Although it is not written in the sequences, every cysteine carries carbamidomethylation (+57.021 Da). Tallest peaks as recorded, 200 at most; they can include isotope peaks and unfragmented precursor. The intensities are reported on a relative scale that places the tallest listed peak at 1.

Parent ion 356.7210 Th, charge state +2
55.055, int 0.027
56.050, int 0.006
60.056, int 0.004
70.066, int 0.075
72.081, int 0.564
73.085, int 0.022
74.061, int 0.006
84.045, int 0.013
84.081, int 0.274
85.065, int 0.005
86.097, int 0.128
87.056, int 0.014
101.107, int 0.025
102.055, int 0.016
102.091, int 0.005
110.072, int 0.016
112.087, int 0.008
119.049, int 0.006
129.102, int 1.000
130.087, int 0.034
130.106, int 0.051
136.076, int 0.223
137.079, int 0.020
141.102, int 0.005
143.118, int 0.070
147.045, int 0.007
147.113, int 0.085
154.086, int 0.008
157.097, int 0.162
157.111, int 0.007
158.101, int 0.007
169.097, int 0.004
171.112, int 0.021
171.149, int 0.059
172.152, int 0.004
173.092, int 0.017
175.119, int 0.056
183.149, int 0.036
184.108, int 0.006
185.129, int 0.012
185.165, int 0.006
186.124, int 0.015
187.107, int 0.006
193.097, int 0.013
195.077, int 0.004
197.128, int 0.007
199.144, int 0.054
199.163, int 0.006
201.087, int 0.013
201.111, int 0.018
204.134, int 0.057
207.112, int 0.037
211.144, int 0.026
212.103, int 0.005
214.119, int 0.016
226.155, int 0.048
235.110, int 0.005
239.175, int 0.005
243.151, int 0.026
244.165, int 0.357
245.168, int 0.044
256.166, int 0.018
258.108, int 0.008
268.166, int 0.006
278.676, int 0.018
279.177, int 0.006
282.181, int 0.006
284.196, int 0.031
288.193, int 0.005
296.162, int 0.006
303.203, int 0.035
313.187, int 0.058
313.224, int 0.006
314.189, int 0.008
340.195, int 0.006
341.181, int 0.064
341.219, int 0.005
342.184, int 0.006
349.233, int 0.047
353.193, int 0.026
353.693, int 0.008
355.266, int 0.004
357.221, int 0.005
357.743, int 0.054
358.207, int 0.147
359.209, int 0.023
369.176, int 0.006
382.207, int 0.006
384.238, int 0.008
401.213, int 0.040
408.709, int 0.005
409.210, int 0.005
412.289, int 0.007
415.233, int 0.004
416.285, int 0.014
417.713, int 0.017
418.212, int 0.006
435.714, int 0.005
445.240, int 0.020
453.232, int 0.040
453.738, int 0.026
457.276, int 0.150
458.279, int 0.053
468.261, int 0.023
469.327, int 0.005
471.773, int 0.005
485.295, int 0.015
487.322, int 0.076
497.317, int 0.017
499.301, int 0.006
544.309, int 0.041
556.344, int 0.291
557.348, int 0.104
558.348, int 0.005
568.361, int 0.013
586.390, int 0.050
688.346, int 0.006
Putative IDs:
1. GVVVNPK (prob. 0.85)
Calculated mass: 711.4279 Da; Explained intensity: 67%; Cleavages seen: 4 of 6; Order not fixed by the main ion series: G1-V2, V4-N5
Marked peaks: imm. P = 70.066, imm. V = 72.081, imm. V iso1 = 73.085, imm. K-17 = 84.081, imm. N = 87.056, imm. K = 101.107, a2 = 129.102, y1-17 = 130.087, a2 iso1 = 130.106, y1 = 147.113, b2 = 157.097, b2 iso1 = 158.101, int VV-28 = 171.149, int VV-28 iso1 = 172.152, int NP-28 = 184.108, int VN-28 = 186.124, int VV = 199.144, int NP = 212.103, int VN = 214.119, y2-18 = 226.155, y2 = 244.165, y2 iso1 = 245.168, b3 = 256.166, y5^2 = 278.676, y5^2 iso1 = 279.177, int VVN = 313.187, int VVN iso1 = 314.189, y3-18 = 340.195, y3-17 = 341.181, y3-17 iso1 = 342.184, y4 = 457.276, y4 iso1 = 458.279, y5 = 556.344, y5 iso1 = 557.348, y5 iso2 = 558.348

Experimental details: The sample originates from Amycolatopsis mediterranei S699. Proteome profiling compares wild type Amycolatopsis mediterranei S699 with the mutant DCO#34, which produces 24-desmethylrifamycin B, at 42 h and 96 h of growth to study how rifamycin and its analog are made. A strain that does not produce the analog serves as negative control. Sample details: material: cells. The proteins underwent trypsin digestion. Instrument: Q Exactive.